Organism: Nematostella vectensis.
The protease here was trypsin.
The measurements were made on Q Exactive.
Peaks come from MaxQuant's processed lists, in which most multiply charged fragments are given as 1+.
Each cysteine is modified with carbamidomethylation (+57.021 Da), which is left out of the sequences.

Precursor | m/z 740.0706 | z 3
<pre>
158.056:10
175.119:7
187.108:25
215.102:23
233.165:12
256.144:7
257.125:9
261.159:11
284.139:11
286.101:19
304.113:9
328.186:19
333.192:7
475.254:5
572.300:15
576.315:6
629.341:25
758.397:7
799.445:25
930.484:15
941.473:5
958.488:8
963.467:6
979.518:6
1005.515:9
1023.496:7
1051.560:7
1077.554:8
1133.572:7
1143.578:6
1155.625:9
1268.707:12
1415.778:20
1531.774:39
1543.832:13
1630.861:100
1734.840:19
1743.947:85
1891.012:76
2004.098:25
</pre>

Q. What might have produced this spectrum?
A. DVLFLSQFLSPEGNLLNRR (confidence 0.99)

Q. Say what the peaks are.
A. y1 at 175.12 | a2 at 187.11 | b2 at 215.10 | internal LF-CO at 233.17 | internal LF at 261.16 | b3 at 328.19 | b4 at 475.25 | y9-NH3 at 1051.56 | y10 at 1155.63 | y11 at 1268.71 | y12 at 1415.78 | y13 at 1543.83 | y14 at 1630.86 | y15 at 1743.95 | y16 at 1891.01 | y17 at 2004.10

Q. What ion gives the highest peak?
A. Peak m/z 1630.861 -> y14: the last 14 residues (SQFLSPEGNLLNRR), charge 1+.

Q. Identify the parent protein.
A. 28S ribosomal protein S18a, mitochondrial (NEMVEDRAFT_v1g245470, A7SIB5), residues 103 to 121.

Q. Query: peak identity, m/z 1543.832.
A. mz=1543.832; ion=y13; description=the last 13 residues (QFLSPEGNLLNRR), charge 1+

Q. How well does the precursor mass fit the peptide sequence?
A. The theoretical value, m/z 740.0708, yields a relative error of -0.3 ppm.